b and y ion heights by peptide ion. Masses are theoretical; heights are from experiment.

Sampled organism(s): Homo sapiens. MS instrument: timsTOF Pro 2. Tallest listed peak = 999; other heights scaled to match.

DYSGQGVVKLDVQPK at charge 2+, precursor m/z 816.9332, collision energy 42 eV
<pre>
ion 244.166: 957 [y2+]
ion 279.098: 310 [b2+]
ion 366.130: 999 [b3+]
ion 471.293: 957 [y4+]
ion 551.210: 605 [b5+]
ion 586.320: 830 [y5+]
ion 608.231: 999 [b6+]
ion 699.404: 900 [y6+]
ion 707.299: 774 [b7+]
ion 806.368: 718 [b8+]
ion 827.499: 563 [y7+]
ion 926.567: 788 [y8+]
ion 934.463: 295 [b9+]
ion 1025.635: 310 [y9+]
ion 1047.547: 141 [b10+]
ion 1082.657: 577 [y10+]
ion 1162.574: 520 [b11+]
ion 1261.642: 281 [b12+]
ion 1267.737: 183 [y12+]
ion 1389.701: 141 [b13+]
</pre>

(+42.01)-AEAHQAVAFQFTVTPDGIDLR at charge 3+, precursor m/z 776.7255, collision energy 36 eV
<pre>
ion 288.203: 173 [y2+]
ion 375.182: 236 [b7++]
ion 393.211: 291 [y7++]
ion 403.230: 330 [y3+]
ion 410.701: 464 [b8++]
ion 443.735: 590 [y8++]
ion 451.194: 87 [b4+]
ion 484.235: 228 [b9++]
ion 548.265: 252 [b10++]
ion 573.336: 661 [y5+]
ion 579.252: 79 [b5+]
ion 617.327: 181 [y11++]
ion 621.799: 181 [b11++]
ion 650.289: 197 [b6+]
ion 672.323: 393 [b12++]
ion 688.362: 79 [y6+]
ion 749.358: 79 [b7+]
ion 785.415: 999 [y7+]
ion 820.395: 559 [b8+]
ion 878.420: 252 [b16++]
ion 886.463: 244 [y8+]
ion 967.463: 173 [b9+]
ion 985.531: 346 [y9+]
ion 1086.579: 87 [y10+]
ion 1095.522: 181 [b10+]
ion 1233.647: 307 [y11+]
ion 1242.590: 79 [b11+]
ion 1361.706: 205 [y12+]
ion 1442.706: 409 [b13+]
</pre>

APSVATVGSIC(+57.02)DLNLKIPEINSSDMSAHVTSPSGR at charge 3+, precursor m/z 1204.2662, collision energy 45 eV
<pre>
ion 416.225: 999 [y4+]
ion 626.351: 599 [b7+]
ion 683.372: 338 [b8+]
ion 870.472: 353 [b17++]
ion 936.431: 169 [y18++]
ion 992.973: 676 [y19++]
ion 1043.519: 415 [b11+]
ion 1158.546: 630 [b12+]
ion 1241.628: 184 [b24++]
ion 1493.224: 938 [y28++]
ion 1628.800: 661 [y31++]
</pre>

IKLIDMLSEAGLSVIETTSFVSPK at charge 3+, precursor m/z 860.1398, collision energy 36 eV
<pre>
ion 242.186: 291 [b2+]
ion 244.166: 139 [y2+]
ion 331.198: 759 [y3+]
ion 430.266: 316 [y4+]
ion 433.735: 746 [y8++]
ion 468.354: 607 [b4+]
ion 554.798: 658 [y10++]
ion 577.334: 139 [y5+]
ion 583.381: 253 [b5+]
ion 586.323: 999 [b11++]
ion 604.332: 430 [y11++]
ion 642.865: 152 [b12++]
ion 664.366: 506 [y6+]
ion 686.381: 177 [b13++]
ion 704.390: 316 [y13++]
ion 714.422: 253 [b6+]
ion 735.915: 139 [b14++]
ion 765.414: 645 [y7+]
ion 768.419: 126 [y15++]
ion 792.457: 519 [b15++]
ion 827.506: 266 [b7+]
ion 866.462: 303 [y8+]
ion 907.503: 139 [b17++]
ion 995.504: 683 [y9+]
ion 998.519: 341 [y19++]
ion 1043.581: 341 [b9+]
ion 1108.589: 519 [y10+]
ion 1114.618: 582 [b10+]
ion 1124.611: 291 [b21++]
ion 1171.639: 291 [b11+]
ion 1207.657: 405 [y11+]
ion 1284.723: 126 [b12+]
ion 1294.689: 126 [y12+]
ion 1371.755: 253 [b13+]
ion 1470.824: 291 [b14+]
</pre>

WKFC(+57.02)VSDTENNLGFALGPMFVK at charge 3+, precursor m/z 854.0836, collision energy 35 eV
<pre>
ion 396.228: 160 [y7++]
ion 462.250: 136 [b3+]
ion 505.281: 160 [y9++]
ion 621.343: 801 [y5+]
ion 678.364: 617 [y6+]
ion 691.296: 542 [b11++]
ion 704.376: 345 [y13++]
ion 721.349: 469 [b5+]
ion 747.838: 913 [b12++]
ion 791.448: 271 [y7+]
ion 808.381: 382 [b6+]
ion 862.486: 654 [y8+]
ion 885.401: 136 [b15++]
ion 923.408: 123 [b7+]
ion 941.943: 777 [b16++]
ion 970.454: 185 [b17++]
ion 1009.554: 271 [y9+]
ion 1066.575: 999 [y10+]
ion 1179.659: 136 [y11+]
ion 1267.541: 136 [b10+]
ion 1293.702: 333 [y12+]
</pre>

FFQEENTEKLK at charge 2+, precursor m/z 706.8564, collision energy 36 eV
<pre>
ion 260.197: 214 [y2+]
ion 295.144: 500 [b2+]
ion 388.292: 999 [y3+]
ion 423.203: 410 [b3+]
ion 517.334: 410 [y4+]
ion 618.382: 446 [y5+]
ion 732.425: 714 [y6+]
ion 861.468: 856 [y7+]
ion 990.510: 803 [y8+]
ion 1025.421: 767 [b8+]
ion 1118.569: 178 [y9+]
ion 1265.637: 464 [y10+]
ion 1266.600: 589 [b10+]
</pre>